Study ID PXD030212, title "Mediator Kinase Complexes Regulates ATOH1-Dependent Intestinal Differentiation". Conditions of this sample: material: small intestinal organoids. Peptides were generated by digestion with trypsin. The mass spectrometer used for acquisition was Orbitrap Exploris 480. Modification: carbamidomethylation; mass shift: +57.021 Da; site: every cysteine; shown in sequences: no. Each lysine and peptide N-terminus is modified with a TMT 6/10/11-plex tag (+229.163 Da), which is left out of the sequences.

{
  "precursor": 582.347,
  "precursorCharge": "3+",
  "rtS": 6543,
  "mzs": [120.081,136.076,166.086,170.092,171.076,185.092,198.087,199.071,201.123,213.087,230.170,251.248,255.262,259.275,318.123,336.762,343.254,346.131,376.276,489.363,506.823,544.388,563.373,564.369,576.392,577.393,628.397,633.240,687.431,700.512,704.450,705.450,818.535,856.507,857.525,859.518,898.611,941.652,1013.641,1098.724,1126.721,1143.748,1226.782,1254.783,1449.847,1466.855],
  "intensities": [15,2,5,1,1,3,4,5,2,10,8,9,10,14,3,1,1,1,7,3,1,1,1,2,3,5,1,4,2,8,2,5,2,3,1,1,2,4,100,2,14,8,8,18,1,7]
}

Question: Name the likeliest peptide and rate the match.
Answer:
- LKPTDIQPDIF | 0.99

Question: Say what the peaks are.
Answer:
120.081,imm F
166.086,y1+
185.092,internal PD-CO
213.087,internal PD
230.170,tag ion
343.254,b1+
700.512,b2+
898.611,b4+
1013.641,b5+
1098.724,a6+
1126.721,b6+
1226.782,a7+
1254.783,b7+
1449.847,b9-NH3+
1466.855,b9+

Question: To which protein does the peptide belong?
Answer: Zinc finger and BTB domain containing 2 (Zbtb2, Q3V3W4), residues 63 to 73.

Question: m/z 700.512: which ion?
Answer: That peak, m/z 700.512, is b2+: the first 2 residues (LK), charge 1+.

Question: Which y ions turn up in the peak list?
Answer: y1.